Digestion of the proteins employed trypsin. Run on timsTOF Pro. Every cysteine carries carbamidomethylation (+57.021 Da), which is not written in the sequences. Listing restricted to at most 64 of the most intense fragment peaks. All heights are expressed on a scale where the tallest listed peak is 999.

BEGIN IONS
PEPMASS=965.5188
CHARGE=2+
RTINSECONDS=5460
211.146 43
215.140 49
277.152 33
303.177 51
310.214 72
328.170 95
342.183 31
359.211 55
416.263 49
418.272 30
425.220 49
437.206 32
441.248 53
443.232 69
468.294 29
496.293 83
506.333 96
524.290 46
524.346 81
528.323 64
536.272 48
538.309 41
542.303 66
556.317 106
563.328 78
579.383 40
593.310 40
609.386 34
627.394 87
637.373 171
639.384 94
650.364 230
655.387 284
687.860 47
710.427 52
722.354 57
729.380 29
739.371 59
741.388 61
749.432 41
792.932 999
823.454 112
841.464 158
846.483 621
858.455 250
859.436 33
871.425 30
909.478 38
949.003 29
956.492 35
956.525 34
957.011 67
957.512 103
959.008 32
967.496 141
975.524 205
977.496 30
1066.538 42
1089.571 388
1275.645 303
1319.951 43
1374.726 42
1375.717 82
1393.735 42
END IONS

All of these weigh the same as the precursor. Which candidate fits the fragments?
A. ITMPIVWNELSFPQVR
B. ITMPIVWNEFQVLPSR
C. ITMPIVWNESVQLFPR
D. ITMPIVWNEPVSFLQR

D (ITMPIVWNEPVSFLQR). Matched ions (b and y): 13 for A, 13 for B, 13 for C and 18 for D.

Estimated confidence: 99%
Peak identities: int PI 211.146 | b2 215.140 | y2 303.177 | int PIV 310.214 | b3-18 328.170 | int MPI 342.183 | y3 416.263 | b4-18 425.220 | b4 443.232 | int PIVW 496.293 | a5 528.323 | b5-18 538.309 | b5 556.317 | y4 563.328 | a6 627.394 | b6-18 637.373 | y5 650.364 | b6 655.387 | y11^2 687.860 | y6 749.432 | y13^2 792.932 | b7-18 823.454 | b7 841.464 | y7 846.483 | y14^2 858.455 | parent-18^2 956.525 | parent-17^2 957.011 | y8-18 957.512 | y8 975.524 | b9-18 1066.538 | y9 1089.571 | y10 1275.645 | y11 1374.726